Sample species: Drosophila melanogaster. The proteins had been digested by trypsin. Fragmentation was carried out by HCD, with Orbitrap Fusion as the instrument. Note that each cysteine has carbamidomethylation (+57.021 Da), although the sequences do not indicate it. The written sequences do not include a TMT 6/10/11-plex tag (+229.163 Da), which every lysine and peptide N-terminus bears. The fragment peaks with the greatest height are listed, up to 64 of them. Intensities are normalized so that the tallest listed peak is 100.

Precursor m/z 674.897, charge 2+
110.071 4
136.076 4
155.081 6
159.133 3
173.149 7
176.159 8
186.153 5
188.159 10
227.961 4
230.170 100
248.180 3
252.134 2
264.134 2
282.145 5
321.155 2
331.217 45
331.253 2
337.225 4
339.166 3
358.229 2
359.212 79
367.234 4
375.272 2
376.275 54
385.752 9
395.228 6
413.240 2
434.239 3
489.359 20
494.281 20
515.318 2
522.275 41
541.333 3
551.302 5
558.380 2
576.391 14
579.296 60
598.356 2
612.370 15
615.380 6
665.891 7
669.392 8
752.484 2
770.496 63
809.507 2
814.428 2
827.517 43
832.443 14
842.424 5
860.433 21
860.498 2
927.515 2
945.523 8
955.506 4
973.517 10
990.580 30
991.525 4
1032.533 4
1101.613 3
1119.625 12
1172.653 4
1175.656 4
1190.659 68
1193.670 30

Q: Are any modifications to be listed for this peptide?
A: No reportable modification.

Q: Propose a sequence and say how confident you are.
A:
  EYGPPSIK (confident, 99%)

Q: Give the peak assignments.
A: immonium Y at 136.076 | GP internal at 155.081 | tag ion at 230.170 | GPP internal at 252.134 | PPS-H2O internal at 264.134 | PPS internal at 282.145 | a1 at 331.217 | y4++ at 337.225 | GPPS internal at 339.166 | b1 at 359.212 | y1 at 376.275 | y5++ at 385.752 | PPSI internal at 395.228 | y2 at 489.359 | a2 at 494.281 | b2 at 522.275 | a3 at 551.302 | y3-H2O at 558.380 | y3 at 576.391 | b3 at 579.296 | precursor-H2O++ at 665.891 | y5-H2O at 752.484 | y5 at 770.496 | y6-H2O at 809.507 | y6 at 827.517 | a6 at 832.443 | b6-H2O at 842.424 | b6 at 860.433 | a7 at 945.523 | b7-H2O at 955.506 | b7 at 973.517 | y7 at 990.580

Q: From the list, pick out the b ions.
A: b1, b2, b3, b6 and b7.

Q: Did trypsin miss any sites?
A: None were missed.

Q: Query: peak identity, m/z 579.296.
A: Peak m/z 579.296 -> b3: the first 3 residues (EYG), charge 1+.

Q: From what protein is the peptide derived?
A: LD45449p (Dmel\CG9411, Q9VY31), residues 70 to 77.